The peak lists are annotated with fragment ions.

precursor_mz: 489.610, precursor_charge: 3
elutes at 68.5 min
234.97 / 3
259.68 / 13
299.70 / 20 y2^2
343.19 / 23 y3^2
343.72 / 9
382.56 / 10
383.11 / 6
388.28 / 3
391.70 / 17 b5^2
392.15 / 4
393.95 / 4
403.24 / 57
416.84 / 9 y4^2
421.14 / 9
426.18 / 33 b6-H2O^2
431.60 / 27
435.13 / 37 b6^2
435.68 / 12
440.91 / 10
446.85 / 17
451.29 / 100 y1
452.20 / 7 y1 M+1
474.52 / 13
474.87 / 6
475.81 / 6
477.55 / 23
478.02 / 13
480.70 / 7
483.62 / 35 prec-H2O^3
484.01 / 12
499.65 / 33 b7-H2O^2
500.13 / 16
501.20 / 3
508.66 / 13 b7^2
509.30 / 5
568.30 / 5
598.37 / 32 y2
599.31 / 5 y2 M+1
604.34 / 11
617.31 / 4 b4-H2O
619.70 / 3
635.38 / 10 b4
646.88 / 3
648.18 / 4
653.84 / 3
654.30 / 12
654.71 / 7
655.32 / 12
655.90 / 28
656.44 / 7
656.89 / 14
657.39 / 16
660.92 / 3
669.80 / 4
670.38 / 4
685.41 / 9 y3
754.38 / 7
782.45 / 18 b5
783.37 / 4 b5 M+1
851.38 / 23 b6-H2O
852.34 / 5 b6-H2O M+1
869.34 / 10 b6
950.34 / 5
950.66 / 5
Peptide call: [+304.2071]-ADGSFSFK[+304.2071] (prob. 0.95)
Modified residues: a TMTpro tag on the N-terminus and a TMTpro tag on K8; Formula: C55[13C]14H105N11[15N]4O19; Calculated mass: 1465.8062 Da; Intensity explained: 50%; Backbone bonds with an ion: 4 of 7; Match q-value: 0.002; Protein: Ig-like domain repeat protein (KY5_3740, A0A291QB17); Protein positions: 408-415; Observed mass: 1465.808 Da; Residues the ladder does not order: A1-S4

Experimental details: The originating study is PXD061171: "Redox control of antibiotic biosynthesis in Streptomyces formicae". Organism of origin: Streptomyces formicae. Experimental condition: material: whole-cell biomass; medium: SFM agar; time: 5 days growth. Digest: trypsin. Instrument: Orbitrap Eclipse (fragmentation by CID). Fragment tolerance: 0.5 m/z.